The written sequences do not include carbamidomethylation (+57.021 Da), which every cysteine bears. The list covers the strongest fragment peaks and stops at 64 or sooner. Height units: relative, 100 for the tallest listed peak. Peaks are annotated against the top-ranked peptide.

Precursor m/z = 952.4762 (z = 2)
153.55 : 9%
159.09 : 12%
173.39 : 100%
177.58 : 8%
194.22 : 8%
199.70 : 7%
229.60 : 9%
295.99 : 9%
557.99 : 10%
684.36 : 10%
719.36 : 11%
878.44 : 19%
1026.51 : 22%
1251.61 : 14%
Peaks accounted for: 878.44 is y7, 684.36 is b6, 1026.51 is b9, 1251.61 is b11, 159.09 is W immonium
Candidates, best first:
1. QALEELVDQPQWISTF, probability 60%
Measured neutral mass: 1902.938 Da

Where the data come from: The material is from Ferrimicrobium acidiphilum DSM 19497. Recorded for this sample: run type: fraction series; strain: DSM 19497; material: cells; fraction: basic reverse phase fraction 10. Protease: trypsin. Setup: Orbitrap Fusion, HCD.